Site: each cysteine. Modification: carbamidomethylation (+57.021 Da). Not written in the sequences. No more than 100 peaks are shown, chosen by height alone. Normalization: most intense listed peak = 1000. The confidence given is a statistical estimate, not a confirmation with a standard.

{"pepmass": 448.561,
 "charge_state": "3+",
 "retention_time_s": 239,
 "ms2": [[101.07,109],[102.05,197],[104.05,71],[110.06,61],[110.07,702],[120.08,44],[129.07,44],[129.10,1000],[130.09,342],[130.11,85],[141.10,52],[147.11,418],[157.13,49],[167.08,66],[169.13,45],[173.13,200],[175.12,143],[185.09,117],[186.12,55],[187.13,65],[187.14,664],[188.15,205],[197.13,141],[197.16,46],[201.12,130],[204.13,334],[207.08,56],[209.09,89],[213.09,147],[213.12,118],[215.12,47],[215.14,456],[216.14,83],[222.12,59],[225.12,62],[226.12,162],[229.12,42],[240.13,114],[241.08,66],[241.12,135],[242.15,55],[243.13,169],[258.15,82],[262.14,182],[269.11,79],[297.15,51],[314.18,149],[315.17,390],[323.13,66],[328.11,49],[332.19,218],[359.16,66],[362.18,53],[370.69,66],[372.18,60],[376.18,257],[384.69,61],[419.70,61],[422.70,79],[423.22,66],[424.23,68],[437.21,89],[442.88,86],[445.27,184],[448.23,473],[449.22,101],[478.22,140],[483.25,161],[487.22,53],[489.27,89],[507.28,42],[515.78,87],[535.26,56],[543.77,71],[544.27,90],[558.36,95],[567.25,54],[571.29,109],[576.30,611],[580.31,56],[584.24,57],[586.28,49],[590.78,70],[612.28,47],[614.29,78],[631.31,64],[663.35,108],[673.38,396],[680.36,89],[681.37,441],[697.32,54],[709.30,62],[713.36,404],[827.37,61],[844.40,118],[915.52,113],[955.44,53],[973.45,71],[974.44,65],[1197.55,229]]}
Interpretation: KEIEMHSINDK
Confidence: near certain, 99%
Other contenders: -
Calculated monoisotopic mass: 1342.6551 Da
Matched intensity: 46%
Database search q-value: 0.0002
Stretches of unproven order: K1-E2
Peak assignments:
| m/z | ion |
|---|---|
| 147.11 | y1 |
| 262.14 | y2 |
| 376.18 | y3 |
| 489.27 | y4 |
| 576.30 | y5 |
| 713.36 | y6 |
| 844.40 | y7 |
| 422.70 | y7++ |
| 973.45 | y8 |
| 487.22 | y8++ |
| 543.77 | y9++ |
| 258.15 | b2 |
| 631.31 | b5 |
| 384.69 | b6++ |
| 1197.55 | b10 |
| 129.10 | y1-H2O |
| 130.09 | y1-NH3 |
| 359.16 | y3-NH3 |
| 827.37 | y7-NH3 |
| 955.44 | y8-H2O |
| 478.22 | y8-H2O++ |
| 535.26 | y9-NH3++ |
| 240.13 | b2-H2O |
| 241.12 | b2-NH3 |
| 483.25 | b4-NH3 |
| 614.29 | b5-NH3 |
| 419.70 | b7-NH3++ |
| 590.78 | b10-NH3++ |
| 442.88 | parent-NH3+++ |
| 297.15 | internal SIN-H2O |
| 315.17 | internal SIN |
| 372.18 | internal EIE |
| 102.05 | Imm-E |
| 104.05 | Imm-M |
| 110.07 | Imm-H |
| 130.11 | y1-H2O isotope |

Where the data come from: Protease: trypsin. Which instrument? Orbitrap Fusion Lumos.